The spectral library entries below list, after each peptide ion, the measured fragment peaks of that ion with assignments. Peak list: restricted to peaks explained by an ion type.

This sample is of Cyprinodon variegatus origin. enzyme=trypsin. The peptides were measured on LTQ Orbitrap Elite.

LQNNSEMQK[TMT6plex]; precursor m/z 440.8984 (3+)
101.070 7 imm Q
102.055 16 imm E
104.053 33 imm M
199.072 5 internal SE-H2O
217.082 4 internal SE
225.124 6 b2-NH3
229.093 12 internal NN
230.171 38 intact tag
242.150 24 b2
243.109 7 internal QN
298.115 10 internal NNS-H2O
316.125 6 internal NNS
356.193 8 b3
376.276 100 y1
470.235 4 b4
486.326 9 y2-H2O
487.308 48 y2-NH3
504.334 54 y2
635.376 18 y3
Est. probability: 0.99

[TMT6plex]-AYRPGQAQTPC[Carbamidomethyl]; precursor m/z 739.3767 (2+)
179.049 49 y1
230.171 23 intact tag
276.102 100 y2
283.141 16 internal PGQ
301.208 10 b1
464.271 9 b2
603.345 48 b3-NH3
757.419 17 b5-NH3
874.507 26 a6
885.480 21 b6-NH3
902.499 14 b6
945.550 44 a7
956.514 13 b7-NH3
973.543 19 b7
1477.742 19 precursor
Est. probability: 0.99